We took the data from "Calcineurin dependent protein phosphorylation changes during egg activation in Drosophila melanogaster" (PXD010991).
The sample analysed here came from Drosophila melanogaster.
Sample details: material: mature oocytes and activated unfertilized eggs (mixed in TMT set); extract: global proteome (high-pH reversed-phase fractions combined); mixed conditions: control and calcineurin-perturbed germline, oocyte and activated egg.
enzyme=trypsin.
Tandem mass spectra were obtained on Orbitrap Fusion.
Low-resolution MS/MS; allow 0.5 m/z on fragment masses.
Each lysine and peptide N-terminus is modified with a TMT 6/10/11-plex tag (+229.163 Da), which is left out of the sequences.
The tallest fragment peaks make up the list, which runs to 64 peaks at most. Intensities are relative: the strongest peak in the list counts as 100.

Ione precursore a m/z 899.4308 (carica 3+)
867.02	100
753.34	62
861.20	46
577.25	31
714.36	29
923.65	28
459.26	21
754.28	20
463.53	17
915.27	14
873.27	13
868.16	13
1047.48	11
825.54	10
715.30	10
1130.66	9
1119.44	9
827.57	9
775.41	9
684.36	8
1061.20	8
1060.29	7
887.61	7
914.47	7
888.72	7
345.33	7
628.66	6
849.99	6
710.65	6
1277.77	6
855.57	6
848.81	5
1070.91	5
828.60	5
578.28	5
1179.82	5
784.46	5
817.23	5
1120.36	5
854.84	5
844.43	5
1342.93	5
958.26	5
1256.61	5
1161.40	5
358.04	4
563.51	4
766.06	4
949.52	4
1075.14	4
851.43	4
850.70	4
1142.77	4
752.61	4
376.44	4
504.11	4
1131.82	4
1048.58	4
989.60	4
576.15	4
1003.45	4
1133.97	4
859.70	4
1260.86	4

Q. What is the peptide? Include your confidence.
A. DNPQS[+79.9663]PVTEYNNNSIHNSK - 0.99

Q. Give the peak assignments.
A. [(376.44, "y1"), (463.53, "y2"), (577.25, "y3"), (714.36, "y4"), (827.57, "y5"), (1142.77, "y8"), (1256.61, "y9"), (710.65, "y10++"), (825.54, "y12++"), (923.65, "y14++"), (1119.44, "y17++"), (345.33, "b1"), (459.26, "b2"), (684.36, "b4"), (851.43, "b5"), (1047.48, "b7"), (1277.77, "b9"), (958.26, "y15-H3PO4++"), (753.34, "b5-H3PO4"), (949.52, "b7-H3PO4"), (1130.66, "b8-H2O"), (867.02, "precursor-H3PO4+++"), (578.28, "y3 13C"), (715.30, "y4 13C"), (754.28, "b5-H3PO4 13C"), (828.60, "y5 13C"), (1048.58, "b7 13C"), (1131.82, "b8-H2O 13C")]

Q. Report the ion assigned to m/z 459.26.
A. That peak, m/z 459.26, is b2: the first 2 residues (DN), charge 1+.